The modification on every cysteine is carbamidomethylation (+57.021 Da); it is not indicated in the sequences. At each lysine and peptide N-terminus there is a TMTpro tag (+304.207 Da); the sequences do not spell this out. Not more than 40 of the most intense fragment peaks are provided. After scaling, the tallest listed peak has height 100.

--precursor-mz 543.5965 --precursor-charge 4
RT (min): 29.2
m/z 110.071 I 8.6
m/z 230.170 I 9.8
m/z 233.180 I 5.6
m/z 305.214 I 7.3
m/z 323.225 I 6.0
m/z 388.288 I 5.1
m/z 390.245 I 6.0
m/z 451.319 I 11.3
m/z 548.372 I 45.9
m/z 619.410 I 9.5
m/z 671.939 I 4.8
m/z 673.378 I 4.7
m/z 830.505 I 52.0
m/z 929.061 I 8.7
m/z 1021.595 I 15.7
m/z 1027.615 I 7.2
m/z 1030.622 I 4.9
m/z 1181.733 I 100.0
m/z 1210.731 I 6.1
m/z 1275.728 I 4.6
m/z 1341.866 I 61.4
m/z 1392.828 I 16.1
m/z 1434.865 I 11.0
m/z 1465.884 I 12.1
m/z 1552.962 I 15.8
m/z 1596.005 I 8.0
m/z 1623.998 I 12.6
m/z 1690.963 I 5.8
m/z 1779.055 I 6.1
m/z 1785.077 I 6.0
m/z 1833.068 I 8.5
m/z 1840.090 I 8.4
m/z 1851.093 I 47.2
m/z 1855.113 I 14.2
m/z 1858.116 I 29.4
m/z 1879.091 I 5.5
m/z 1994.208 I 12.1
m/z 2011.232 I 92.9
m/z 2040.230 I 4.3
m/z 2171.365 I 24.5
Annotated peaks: b4+ at 1341.866, y5+ at 830.505, y2+ at 548.372, p+ at 2171.365, b6+ at 1552.962, b7+ at 1623.998, y1+ at 451.319, y8+ at 1434.865, y3+ at 619.410, a7+ at 1596.005, cleaved tag at 305.214
Proposed peptide: KGKDPNAPK
Match confidence: confident
Formula: C73[13C]28H171N17[15N]8O25; Theoretical neutral mass: 2170.3580 Da; Bonds covered: 5 of 8; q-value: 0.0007; From protein: FACT complex subunit SSRP1 (Ssrp1, Q04931); Measured neutral mass: 2170.357 Da; Stretches of unproven order: G2-D4, P5-N6

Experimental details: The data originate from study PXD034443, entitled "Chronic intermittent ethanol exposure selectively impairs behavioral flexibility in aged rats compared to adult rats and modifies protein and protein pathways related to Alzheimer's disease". The sample was taken from Rattus norvegicus. Sample details: material: hippocampus; time: aged (70 weeks old at start); tmt mix: ethanol gavage and water gavage rats; fraction: 19. The protein sample was treated with trypsin for digestion. Instrument used: Q Exactive HF.